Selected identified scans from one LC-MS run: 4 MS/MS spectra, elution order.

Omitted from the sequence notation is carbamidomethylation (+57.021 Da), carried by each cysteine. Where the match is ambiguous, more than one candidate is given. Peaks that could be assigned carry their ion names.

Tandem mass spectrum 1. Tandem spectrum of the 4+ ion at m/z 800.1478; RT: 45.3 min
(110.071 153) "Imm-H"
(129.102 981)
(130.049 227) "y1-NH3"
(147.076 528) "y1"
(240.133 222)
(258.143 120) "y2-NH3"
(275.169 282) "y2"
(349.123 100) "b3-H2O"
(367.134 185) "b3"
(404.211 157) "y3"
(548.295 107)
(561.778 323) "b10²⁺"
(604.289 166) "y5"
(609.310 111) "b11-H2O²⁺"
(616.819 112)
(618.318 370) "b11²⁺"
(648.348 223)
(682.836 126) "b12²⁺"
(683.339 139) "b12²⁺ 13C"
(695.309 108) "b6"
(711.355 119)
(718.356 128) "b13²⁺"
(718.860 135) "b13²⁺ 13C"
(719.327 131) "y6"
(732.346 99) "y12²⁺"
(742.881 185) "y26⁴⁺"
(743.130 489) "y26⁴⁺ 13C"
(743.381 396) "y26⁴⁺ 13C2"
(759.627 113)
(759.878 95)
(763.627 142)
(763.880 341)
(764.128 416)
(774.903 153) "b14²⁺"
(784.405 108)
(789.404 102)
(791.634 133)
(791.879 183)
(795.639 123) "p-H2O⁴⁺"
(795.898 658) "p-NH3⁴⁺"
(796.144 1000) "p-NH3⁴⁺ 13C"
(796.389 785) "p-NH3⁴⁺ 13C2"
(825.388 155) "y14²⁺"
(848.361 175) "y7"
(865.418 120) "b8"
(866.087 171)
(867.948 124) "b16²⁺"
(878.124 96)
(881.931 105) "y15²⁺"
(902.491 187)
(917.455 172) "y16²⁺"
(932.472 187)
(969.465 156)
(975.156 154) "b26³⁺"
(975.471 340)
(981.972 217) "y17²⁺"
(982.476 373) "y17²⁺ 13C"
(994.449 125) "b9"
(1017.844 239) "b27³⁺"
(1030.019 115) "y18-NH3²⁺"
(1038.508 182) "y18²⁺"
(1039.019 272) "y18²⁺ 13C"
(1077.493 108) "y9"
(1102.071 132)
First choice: NDHAEKVAEKLEALSVKEETKEDAEEKQ, 99%

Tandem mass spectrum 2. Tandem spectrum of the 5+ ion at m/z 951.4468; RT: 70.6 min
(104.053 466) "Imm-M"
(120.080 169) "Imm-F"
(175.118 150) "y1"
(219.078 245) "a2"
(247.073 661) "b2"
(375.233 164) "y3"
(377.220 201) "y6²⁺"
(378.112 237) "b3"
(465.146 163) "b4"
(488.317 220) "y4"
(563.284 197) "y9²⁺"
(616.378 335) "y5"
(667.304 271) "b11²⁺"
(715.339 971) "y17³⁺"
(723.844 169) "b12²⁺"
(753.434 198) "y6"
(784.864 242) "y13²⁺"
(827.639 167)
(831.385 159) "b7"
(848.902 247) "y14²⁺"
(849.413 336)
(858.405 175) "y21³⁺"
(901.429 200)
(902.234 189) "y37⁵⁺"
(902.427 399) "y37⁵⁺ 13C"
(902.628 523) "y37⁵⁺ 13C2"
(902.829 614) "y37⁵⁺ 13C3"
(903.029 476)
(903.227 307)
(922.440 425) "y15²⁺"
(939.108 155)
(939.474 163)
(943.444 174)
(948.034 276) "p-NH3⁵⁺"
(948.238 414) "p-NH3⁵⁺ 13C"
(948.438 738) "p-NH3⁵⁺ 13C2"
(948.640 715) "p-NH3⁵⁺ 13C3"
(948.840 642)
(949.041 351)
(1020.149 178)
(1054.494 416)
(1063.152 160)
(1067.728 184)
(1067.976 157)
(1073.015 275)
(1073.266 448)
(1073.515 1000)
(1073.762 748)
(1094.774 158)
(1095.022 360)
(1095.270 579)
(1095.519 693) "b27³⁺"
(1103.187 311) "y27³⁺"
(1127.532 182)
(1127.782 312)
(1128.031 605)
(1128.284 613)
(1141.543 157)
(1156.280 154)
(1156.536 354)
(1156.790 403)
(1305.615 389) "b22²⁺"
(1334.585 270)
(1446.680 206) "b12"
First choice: MDMSPLRPQNYLFGCELKADKDYHFKVDNDENEHQLSLR, 90%

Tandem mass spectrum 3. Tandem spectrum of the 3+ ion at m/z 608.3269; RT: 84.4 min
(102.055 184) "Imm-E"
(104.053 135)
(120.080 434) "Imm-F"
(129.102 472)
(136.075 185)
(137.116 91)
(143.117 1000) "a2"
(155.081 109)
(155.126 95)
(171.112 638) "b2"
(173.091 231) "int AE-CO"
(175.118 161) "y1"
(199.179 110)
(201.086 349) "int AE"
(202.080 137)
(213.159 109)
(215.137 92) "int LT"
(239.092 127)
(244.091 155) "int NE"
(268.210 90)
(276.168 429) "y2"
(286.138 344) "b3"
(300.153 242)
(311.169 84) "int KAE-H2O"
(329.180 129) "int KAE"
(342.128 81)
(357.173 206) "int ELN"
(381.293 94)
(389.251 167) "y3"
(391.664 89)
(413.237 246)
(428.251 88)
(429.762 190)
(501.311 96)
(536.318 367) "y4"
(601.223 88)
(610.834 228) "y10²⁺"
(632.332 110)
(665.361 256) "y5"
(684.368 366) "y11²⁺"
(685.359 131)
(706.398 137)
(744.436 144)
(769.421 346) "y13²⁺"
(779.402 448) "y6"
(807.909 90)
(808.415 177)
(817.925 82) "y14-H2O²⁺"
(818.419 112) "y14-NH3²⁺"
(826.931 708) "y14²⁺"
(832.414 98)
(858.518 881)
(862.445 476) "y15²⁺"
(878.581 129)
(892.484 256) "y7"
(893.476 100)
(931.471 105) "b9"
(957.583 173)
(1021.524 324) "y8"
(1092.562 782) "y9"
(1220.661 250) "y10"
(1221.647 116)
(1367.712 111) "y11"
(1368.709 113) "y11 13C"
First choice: VADGIFKAELNEFLTR, 99%

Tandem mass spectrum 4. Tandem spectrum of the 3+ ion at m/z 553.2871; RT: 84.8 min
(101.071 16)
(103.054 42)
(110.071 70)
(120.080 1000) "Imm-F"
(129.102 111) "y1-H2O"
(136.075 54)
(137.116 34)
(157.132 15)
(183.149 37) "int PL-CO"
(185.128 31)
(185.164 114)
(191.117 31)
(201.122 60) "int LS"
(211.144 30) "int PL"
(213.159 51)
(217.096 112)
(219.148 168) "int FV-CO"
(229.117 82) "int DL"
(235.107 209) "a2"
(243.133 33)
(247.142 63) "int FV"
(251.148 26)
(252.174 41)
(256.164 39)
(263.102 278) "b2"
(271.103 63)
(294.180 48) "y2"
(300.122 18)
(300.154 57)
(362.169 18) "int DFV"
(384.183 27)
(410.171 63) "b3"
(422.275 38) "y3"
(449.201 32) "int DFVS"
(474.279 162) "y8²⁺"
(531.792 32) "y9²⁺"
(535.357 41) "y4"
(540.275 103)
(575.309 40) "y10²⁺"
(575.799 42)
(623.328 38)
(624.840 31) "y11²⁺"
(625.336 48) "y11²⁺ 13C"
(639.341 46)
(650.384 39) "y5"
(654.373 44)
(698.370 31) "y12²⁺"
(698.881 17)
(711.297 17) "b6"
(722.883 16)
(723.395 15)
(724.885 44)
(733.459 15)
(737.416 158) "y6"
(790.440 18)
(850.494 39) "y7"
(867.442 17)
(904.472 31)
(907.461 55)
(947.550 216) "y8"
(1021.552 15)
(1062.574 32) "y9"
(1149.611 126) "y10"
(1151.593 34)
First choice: FDFVSDPLSDLKFK, 99%

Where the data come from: The sample comes from Homo sapiens. Sample conditions: extract: whole proteome; method: triplex SILAC (light/medium/heavy), basic reversed-phase fractionation, Q Exactive; silac mix: light lenalidomide 1 uM, medium lenalidomide 10 uM, heavy DMSO; fraction: 19. Peptides were fragmented with HCD.